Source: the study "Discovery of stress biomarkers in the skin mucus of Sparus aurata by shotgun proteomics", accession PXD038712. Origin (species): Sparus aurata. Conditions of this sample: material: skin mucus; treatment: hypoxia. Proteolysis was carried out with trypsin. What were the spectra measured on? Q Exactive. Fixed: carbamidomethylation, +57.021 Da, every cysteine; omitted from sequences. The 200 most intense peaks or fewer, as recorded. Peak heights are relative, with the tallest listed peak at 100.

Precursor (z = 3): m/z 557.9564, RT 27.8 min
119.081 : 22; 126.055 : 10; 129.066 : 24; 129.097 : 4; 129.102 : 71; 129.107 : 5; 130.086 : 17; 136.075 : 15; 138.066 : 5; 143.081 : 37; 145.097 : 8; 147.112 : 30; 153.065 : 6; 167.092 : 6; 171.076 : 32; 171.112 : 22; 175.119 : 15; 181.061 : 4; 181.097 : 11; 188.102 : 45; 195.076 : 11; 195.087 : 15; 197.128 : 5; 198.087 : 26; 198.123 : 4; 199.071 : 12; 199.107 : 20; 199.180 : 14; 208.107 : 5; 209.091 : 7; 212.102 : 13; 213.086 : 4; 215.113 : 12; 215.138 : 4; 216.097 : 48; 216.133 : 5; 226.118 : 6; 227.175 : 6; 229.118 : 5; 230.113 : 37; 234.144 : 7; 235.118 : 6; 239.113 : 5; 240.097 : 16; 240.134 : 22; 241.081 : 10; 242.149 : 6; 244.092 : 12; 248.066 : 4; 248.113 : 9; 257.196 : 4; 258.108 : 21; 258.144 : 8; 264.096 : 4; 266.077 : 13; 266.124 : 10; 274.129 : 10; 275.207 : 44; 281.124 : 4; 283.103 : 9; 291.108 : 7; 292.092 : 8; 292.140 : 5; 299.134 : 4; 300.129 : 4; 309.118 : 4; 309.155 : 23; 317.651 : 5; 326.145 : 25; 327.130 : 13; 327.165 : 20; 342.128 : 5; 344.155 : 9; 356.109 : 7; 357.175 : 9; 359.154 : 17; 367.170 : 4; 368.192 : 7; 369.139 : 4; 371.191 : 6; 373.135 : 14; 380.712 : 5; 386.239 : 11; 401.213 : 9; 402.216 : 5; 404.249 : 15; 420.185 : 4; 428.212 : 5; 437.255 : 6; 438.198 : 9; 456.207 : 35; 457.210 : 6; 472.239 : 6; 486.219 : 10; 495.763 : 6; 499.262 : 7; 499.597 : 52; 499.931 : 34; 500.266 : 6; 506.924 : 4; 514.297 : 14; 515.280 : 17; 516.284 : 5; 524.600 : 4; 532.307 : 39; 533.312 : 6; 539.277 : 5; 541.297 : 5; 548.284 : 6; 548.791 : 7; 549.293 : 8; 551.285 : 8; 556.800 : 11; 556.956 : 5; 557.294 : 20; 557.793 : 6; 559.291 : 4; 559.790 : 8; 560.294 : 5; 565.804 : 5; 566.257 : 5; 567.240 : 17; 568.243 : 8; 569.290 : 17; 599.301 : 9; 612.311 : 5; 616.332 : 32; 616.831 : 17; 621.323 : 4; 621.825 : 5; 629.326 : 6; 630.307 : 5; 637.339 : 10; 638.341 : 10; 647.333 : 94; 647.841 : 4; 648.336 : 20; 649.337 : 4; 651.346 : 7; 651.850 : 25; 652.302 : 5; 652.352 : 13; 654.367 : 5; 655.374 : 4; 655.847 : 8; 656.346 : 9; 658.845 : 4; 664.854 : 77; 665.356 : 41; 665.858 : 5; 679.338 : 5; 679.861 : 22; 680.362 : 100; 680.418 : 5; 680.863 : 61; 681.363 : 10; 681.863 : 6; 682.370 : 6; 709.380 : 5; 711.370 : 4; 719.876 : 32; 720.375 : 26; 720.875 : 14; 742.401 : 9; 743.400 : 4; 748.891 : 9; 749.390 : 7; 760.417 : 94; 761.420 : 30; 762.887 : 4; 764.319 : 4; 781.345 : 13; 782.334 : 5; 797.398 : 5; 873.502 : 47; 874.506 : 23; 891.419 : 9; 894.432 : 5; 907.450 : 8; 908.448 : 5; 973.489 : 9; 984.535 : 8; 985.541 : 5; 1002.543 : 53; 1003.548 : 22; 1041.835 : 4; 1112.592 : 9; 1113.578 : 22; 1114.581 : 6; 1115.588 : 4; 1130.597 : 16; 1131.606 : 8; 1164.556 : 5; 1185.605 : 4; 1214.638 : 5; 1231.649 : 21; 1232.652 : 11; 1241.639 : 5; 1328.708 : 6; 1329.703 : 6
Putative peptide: NTQPTQEIIDQEKK
Probability: 0.99
Mods: none
Monoisotopic mass: 1670.8475 Da
Backbone bonds with an ion: 12 of 13
Measured neutral mass: 1670.847 Da
Interpreted peaks:
760.417: y6
647.333: y5
664.854: y11^2+
129.102: y1-H2O
1002.543: y8
216.097: b2
873.502: y7
188.102: a2
275.207: y2
665.356: y11^2+ isotope
532.307: y4
230.113: int. TQ
456.207: int. PTQE
616.332: y10^2+
719.876: y12-H2O^2+
761.420: y6 isotope
147.112: y1
720.375: y12-H2O^2+ isotope
198.087: b2-H2O
326.145: b3-H2O
874.506: y7 isotope
309.155: int. TQP-H2O
1113.578: y9-NH3
171.112: int. PT-CO
1003.548: y8 isotope
258.108: int. QE
1231.649: y10
199.107: int. PT
648.336: y5 isotope
327.165: int. TQP
569.290: int. PTQEI
515.280: y4-NH3
130.086: y1-NH3
616.831: y10^2+ isotope
359.154: int. TQE
1130.597: y9
240.097: int. QE-H2O
404.249: y3
373.135: int. DQE
514.297: y4-H2O
199.180: int. II-CO
720.875: y12-H2O^2+ 2nd isotope
212.102: int. TQ-H2O
327.130: b3-NH3
781.345: b7-H2O
244.092: int. DQ
199.071: b2-NH3
181.097: int. PT-H2O
1232.652: y10 isotope
386.239: y3-H2O
486.219: int. IDQE
357.175: int. IDQ
656.346: y11-NH3^2+
344.155: b3
1112.592: y9-H2O
742.401: y6-H2O
1131.606: y9 isotope
258.144: y4-NH3^2+
655.847: y11-H2O^2+
984.535: y8-H2O
1328.708: y11
1114.581: y9-NH3 isotope
371.191: int. QEI
629.326: y5-H2O
1329.703: y11 isotope
533.312: y4 isotope
682.370: int. PTQEII
457.210: int. PTQE isotope
226.118: int. QP
472.239: int. TQEI
437.255: y7^2+
227.175: int. II
516.284: y4-NH3 isotope
380.712: y6^2+
565.804: y9^2+
665.858: y11^2+ 2nd isotope
782.334: b7-NH3
428.212: int. TQPT
652.302: b6-H2O
985.541: y8-H2O isotope
630.307: y5-NH3
894.432: b8-H2O
229.118: int. ID
257.196: y2-H2O
198.123: int. QP-CO
743.400: y6-H2O isotope
649.337: y5 2nd isotope
1115.588: y9-NH3 2nd isotope